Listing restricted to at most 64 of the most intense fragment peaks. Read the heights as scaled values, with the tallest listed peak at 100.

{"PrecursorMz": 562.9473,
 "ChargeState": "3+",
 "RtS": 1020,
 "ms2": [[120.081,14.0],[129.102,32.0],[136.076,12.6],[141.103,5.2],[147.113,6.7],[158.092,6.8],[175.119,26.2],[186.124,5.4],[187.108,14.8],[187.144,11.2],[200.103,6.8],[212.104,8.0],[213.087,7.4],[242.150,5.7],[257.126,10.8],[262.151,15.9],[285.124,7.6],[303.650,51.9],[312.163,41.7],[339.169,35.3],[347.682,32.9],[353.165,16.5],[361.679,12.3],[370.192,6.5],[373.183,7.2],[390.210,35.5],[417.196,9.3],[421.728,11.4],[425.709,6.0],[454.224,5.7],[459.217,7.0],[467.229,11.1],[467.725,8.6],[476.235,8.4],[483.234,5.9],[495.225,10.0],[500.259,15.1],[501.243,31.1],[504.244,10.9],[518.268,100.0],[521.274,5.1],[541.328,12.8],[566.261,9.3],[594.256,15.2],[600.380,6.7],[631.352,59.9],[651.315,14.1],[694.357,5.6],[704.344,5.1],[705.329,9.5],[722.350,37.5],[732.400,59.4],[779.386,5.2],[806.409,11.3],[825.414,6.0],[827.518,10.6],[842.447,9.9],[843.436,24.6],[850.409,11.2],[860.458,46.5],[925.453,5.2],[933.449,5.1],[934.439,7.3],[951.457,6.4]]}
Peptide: QIFSGGDQTFVLC[Carbamidomethyl]SK (55%); alternatively MFKEQGFGSRQTNR as its M+1 isotope (5%)
The evidence is split between these peptides.
Observed mass: 1685.820 Da
Identified fragments (top candidate): 120.08 immonium F | 129.10 y1-H2O | 147.11 y1 | 242.15 b2 | 459.22 b4-NH3 | 483.23 y8-NH3++ | 705.33 b7 | 934.44 b9

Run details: The sample was sourced from Homo sapiens. The sample: strain: HEK293T; material: cells; treatment: paclitaxel (mitotic arrest); time: mitosis; medium: DMEM with 10% fetal bovine serum; extract: anti-FLAG immunoprecipitation, in-gel digest. Enzyme: trypsin. Acquisition details: instrument Q Exactive HF, fragmentation HCD.